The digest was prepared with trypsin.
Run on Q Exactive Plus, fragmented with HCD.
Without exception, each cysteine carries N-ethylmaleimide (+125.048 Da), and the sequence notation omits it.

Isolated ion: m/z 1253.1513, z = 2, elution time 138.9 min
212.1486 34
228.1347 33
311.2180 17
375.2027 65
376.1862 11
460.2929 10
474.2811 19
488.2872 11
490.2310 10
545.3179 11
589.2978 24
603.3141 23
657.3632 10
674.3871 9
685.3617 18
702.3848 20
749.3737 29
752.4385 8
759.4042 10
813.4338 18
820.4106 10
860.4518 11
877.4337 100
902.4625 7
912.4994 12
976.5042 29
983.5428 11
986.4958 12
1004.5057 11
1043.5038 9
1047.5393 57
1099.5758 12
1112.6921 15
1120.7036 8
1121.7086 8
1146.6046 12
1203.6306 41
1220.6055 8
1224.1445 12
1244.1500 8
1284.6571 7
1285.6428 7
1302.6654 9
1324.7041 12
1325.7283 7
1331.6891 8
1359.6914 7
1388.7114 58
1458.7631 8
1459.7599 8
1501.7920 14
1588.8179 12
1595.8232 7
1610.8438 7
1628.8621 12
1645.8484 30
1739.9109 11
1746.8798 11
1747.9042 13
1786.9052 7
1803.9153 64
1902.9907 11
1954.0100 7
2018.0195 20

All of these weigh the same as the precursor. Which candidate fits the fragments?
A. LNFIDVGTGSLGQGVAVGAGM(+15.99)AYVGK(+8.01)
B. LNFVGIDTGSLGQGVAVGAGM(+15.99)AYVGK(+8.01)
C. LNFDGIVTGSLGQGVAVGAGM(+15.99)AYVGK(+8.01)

A, sequence LNFIDVGTGSLGQGVAVGAGM(+15.99)AYVGK(+8.01). Matched b and y ions: 33 for A, 26 for B and 27 for C.

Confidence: very strong
Peak annotations: 877.43 y9, 375.20 b3, 1803.92 y20, 1388.71 y15, 1047.54 y11, 1203.63 y13, 212.15 y2, 228.13 b2, 1645.85 y18, 976.50 y10, 749.37 y7, 603.31 b5, 2018.02 y22, 702.38 b6, 474.28 y4, 685.36 b6-NH3, 813.43 y9-CH4SO, 311.22 y3, 1501.79 y16, 1588.82 y17, 1628.86 b17, 1099.58 b11-H2O, 1324.70 y15-CH4SO, 986.50 b10-H2O, 912.50 y10-CH4SO, 1146.60 y12, 545.32 y5, 860.45 b8, 1902.99 y21, 488.29 b4, 376.19 internal FID, 1739.91 b19-NH3, 1746.88 y19, 983.54 y11-CH4SO, 1004.51 b10, 490.23 internal NFID, 759.40 b7, 460.29 a4, 820.41 y8, 674.39 a6, 1302.67 b13, 1459.76 b15 isotope, 1331.69 y14, 1244.15 precursor-H2O++, 1458.76 b15, 1786.91 y20-NH3, 1954.01 y22-CH4SO, 1359.69 b14, 1284.66 b13-H2O, 1610.84 b17-H2O, 1285.64 b13-NH3, 902.46 y20++